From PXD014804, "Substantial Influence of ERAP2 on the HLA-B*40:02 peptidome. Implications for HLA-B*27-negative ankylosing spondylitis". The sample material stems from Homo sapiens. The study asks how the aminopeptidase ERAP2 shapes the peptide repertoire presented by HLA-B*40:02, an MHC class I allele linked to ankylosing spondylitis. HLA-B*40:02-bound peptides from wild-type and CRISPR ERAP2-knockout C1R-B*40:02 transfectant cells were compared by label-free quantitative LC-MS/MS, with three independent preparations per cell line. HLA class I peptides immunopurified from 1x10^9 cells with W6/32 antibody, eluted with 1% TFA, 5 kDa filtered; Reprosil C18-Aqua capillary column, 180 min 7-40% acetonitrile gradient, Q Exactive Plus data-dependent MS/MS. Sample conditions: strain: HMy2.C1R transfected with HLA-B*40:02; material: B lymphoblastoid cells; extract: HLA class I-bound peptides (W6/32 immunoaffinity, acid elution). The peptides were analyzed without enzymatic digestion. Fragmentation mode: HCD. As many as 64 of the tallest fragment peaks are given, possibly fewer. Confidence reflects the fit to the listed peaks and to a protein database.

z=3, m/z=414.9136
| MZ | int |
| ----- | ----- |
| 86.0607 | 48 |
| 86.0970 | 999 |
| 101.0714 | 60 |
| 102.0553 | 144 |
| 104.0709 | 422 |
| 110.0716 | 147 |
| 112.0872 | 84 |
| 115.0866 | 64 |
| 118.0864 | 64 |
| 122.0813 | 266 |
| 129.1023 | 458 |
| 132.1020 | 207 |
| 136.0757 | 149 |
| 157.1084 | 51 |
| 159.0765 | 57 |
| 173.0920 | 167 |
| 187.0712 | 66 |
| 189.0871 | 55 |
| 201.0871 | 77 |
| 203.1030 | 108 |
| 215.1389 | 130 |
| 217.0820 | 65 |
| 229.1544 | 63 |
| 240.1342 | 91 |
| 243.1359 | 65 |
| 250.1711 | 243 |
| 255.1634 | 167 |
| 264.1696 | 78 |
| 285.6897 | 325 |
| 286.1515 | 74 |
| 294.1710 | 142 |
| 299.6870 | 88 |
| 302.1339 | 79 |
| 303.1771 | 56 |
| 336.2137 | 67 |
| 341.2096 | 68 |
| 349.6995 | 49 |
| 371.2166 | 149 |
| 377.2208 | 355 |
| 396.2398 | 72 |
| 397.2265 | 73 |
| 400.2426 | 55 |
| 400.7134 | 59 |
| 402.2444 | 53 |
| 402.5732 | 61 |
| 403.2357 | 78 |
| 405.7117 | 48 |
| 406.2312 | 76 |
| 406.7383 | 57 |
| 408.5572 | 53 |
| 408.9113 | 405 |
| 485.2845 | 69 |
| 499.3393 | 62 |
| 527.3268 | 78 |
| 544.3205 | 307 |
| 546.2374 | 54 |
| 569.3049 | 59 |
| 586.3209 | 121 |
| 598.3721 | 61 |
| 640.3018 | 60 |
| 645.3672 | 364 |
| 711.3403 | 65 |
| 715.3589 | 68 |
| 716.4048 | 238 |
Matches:
* REKIATQQRL 0.99
Monoisotopic mass: 1241.7204 Da; Mass error: -1.2 ppm; Matched intensity: 42%; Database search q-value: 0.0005; Precursor neutral mass: 1241.719 Da; Stretches of unproven order: R1-E2, K3-I4, Q7-R9
Assigned peaks:
mz,ion
86.10,imm(L/I)
101.07,imm(Q)
102.06,imm(E)
112.09,imm(R-NH3)
132.10,y1
255.16,b4-H2O 2+
264.17,b4 2+
286.15,b2
299.69,b5 2+
341.21,b6-H2O 2+
349.70,y6-H2O 2+
396.24,b3-H2O
406.74,y7-NH3 2+
408.91,prec-H2O 3+
499.34,a4
527.33,b4
544.32,y4
598.37,b5
645.37,y5
716.40,y6